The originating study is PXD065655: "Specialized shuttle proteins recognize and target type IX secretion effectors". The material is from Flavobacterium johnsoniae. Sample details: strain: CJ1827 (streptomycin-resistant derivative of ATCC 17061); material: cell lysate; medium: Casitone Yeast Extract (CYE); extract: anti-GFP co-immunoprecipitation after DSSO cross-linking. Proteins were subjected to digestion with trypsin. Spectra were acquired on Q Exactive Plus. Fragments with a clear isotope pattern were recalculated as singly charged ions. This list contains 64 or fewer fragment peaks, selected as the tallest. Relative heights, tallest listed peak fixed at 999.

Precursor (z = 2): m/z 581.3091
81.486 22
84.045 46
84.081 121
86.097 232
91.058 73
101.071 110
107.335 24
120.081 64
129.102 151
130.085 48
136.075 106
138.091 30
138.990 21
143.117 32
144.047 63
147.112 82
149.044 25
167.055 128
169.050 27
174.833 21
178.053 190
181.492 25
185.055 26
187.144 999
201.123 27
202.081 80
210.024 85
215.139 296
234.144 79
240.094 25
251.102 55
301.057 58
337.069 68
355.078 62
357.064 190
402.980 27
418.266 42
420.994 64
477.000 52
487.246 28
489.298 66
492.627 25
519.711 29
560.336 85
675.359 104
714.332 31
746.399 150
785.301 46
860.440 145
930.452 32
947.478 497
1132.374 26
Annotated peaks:
- 84.081: immonium K-NH3
- 86.097: immonium L/I
- 129.102: y1-H2O
- 130.085: y1-NH3
- 147.112: y1
- 187.144: a2
- 201.123: internal LS
- 202.081: internal SN
- 215.139: b2
- 234.144: y2
- 418.266: y4
- 487.246: b5
- 489.298: y5
- 560.336: y6
- 675.359: y7
- 746.399: y8
- 860.440: y9
- 930.452: y10-NH3
- 947.478: y10
Leading candidate: TLSNADAAALSK
ID confidence: 0.99
Modified residues: none
Elemental formula: C48H84N14O19
Matched intensity: 63%
Backbone bonds with an ion: 9 of 11
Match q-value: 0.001
Measured neutral mass: 1160.604 Da